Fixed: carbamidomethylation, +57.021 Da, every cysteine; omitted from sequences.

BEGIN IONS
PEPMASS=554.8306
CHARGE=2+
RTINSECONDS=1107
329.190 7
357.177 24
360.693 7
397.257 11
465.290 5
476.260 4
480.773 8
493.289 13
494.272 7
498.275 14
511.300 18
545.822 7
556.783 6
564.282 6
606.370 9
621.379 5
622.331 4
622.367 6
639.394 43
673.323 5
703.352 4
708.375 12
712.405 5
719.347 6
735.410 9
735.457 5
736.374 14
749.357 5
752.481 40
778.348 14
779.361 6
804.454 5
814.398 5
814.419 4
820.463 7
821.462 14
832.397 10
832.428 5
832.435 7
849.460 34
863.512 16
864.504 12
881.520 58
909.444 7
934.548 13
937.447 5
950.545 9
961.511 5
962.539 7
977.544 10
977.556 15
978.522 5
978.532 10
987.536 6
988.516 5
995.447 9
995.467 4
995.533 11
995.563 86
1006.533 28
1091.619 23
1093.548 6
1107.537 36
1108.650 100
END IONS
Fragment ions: 1108.650 -> precursor, 995.563 -> y8, 881.520 -> y7, 639.394 -> y5, 752.481 -> y6, 849.460 -> b7, 357.177 -> b3, 511.300 -> y4, 863.512 -> y7-H2O, 977.556 -> y8-H2O, 821.462 -> a7, 934.548 -> a8, 493.289 -> y4-H2O, 397.257 -> y3, 978.532 -> y8-NH3, 494.272 -> y4-NH3, 545.822 -> precursor-H2O²⁺, 962.539 -> b8, 622.367 -> y5-NH3, 832.428 -> b7-NH3, 735.457 -> y6-NH3, 712.405 -> b6
Plausible peptides:
#1 INELKNHLK 99%
PTMs: none; Chemical formula: C49H85N15O14; Theoretical neutral mass: 1107.6400 Da; Matched intensity: 59%; Bond coverage: 8 of 8; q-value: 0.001; Source protein: Zinc ribbon domain protein (D1631_13110, A0A3M7TI79); Protein positions: 140-148; Species: Chryseobacterium nematophagum; Residues whose order the peaks leave open: none

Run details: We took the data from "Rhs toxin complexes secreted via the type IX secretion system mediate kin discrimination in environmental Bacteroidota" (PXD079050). Biological source: Chryseobacterium nematophagum. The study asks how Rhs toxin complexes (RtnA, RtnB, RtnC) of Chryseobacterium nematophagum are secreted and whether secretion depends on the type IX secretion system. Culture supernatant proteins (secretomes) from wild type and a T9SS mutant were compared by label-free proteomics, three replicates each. The sample: material: culture supernatant (secreted proteins); time: overnight culture; extract: TCA precipitation. Proteins were digested with trypsin. Recorded on timsTOF HT.